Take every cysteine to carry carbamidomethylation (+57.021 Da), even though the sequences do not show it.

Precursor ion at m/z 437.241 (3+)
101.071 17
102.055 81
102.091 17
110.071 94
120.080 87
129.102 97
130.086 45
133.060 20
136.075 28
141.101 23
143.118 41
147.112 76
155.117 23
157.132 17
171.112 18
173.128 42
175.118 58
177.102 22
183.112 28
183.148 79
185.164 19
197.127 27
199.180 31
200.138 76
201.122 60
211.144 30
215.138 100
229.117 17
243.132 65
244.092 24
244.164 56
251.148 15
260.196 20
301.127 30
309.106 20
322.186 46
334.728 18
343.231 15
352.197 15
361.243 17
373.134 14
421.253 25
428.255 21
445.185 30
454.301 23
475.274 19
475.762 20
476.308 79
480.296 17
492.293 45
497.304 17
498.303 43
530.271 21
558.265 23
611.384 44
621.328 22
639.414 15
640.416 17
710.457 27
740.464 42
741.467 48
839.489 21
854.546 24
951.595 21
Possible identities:
* NLDQEVLHTLK, 0.99
Modified residues: none
Chemical formula: C57H96N16O19
Bond coverage: 7 of 10
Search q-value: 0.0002
From protein: Laminin subunit beta-1b precursor (lamb1b, F1REL9)
Protein's organism: Danio rerio
Fragment ions:
immonium Q	101.071
immonium E	102.055
immonium H	110.071
y1-H2O	129.102
y1-NH3	130.086
y1	147.112
a2	200.138
y2	260.196
y3-H2O	343.231
int. LHT	352.197
y3	361.243
int. DQE	373.134
y8-H2O^2	475.274
y8-NH3^2	475.762
y4	498.303
y5	611.384
y6	710.457
y7	839.489

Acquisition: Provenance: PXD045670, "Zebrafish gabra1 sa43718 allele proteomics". Source organism: Danio rerio. Recorded for this sample: material: whole brain homogenate. Cleavage enzyme: trypsin. Instrument | Q Exactive.